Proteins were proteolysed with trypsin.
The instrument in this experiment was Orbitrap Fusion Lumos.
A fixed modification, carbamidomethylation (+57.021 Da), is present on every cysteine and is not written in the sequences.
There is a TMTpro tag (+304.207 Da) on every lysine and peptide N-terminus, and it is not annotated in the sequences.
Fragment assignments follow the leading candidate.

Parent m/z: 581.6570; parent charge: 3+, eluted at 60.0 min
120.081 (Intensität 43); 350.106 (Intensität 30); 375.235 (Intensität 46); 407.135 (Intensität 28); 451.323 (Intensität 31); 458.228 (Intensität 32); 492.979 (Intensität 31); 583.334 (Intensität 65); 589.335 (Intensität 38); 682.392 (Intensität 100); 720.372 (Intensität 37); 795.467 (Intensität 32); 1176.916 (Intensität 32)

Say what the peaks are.
m/z 375.235: y3
m/z 589.335: y5
m/z 720.372: y6
m/z 583.334: b2
m/z 682.392: b3
m/z 795.467: b4
m/z 120.081: imm(F)

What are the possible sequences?
MFVLVEMVDTVR
Certainty: 99%